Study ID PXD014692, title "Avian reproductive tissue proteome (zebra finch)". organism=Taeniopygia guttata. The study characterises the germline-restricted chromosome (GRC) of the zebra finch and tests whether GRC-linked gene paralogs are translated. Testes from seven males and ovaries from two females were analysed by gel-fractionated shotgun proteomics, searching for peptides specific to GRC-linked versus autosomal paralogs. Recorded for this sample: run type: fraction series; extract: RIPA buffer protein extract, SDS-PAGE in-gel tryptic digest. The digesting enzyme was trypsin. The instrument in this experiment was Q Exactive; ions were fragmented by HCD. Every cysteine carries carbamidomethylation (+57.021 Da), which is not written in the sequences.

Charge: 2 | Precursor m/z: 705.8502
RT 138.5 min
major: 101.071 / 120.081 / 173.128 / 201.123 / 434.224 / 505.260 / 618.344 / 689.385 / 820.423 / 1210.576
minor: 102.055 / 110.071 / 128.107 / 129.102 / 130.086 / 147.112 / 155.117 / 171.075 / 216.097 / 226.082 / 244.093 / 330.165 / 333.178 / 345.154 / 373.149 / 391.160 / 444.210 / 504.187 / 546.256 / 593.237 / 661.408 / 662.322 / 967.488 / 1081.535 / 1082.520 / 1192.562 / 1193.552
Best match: TVENFMALATGEK
Confidence: 0.99
Modifications: none | Monoisotopic mass: 1409.6861 Da | Bond coverage: 10 of 12
Fragment assignments: 102.055 (imm E) | 120.081 (imm F) | 129.102 (y1-18) | 130.086 (y1-17) | 147.112 (y1) | 173.128 (a2) | 201.123 (b2) | 216.097 (EN-28 internal) | 226.082 (EN-18 internal) | 244.093 (EN internal) | 330.165 (b3) | 333.178 (y3) | 373.149 (ENF-18 internal) | 391.160 (ENF internal) | 434.224 (y4) | 444.210 (b4) | 505.260 (y5) | 618.344 (y6) | 689.385 (y7) | 820.423 (y8) | 967.488 (y9) | 1081.535 (y10) | 1192.562 (y11-18) | 1193.552 (y11-17) | 1210.576 (y11)